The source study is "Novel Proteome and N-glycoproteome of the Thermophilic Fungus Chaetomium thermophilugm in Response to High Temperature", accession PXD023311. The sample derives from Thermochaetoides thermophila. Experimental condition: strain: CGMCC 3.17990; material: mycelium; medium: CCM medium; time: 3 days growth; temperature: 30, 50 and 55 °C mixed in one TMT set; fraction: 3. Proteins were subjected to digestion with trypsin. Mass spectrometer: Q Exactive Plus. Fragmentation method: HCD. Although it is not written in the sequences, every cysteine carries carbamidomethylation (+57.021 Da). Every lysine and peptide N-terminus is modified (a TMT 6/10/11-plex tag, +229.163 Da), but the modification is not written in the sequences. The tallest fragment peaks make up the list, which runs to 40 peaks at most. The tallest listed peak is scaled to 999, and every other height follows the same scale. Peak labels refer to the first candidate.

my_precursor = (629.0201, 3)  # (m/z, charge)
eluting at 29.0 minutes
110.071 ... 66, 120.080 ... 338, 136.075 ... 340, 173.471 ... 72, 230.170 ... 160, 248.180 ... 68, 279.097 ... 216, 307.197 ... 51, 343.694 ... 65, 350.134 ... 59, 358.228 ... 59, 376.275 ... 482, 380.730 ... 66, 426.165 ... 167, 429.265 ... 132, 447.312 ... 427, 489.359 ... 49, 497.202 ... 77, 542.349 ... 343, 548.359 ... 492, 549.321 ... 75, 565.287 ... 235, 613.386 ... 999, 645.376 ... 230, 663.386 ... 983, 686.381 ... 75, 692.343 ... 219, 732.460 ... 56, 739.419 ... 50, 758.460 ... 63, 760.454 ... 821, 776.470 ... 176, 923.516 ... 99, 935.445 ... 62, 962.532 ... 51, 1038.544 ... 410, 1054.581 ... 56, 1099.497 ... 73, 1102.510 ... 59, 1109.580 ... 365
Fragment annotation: imm. F 120.080; imm. Y 136.075; tag ion 230.170; int(YD) 279.097; int(YDA) 350.134; b1 358.228; y1 376.275; int(FYD) 426.165; b2 429.265; y2 447.312; int(AFYD) 497.202; b3 542.349; y3 548.359; b4 613.386; y4-H2O 645.376; y4 663.386; a5 732.460; y5-H2O 758.460; b5 760.454; y5 776.470; b6 923.516; y7 962.532; b7 1038.544; b8 1109.580
Peptide call: QAIAFYDAIDTAK
ID confidence: 0.99
PTMs: only the fixed ones; Monoisotopic mass: 1884.0399 Da; Precursor mass error: -0.7 ppm; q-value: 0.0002; Protein match: cystathionine gamma-synthase (CTHT_0048260, G0SAY7); Protein's organism: Chaetomium thermophilum; Observed mass: 1884.038 Da; Residues the ladder does not order: none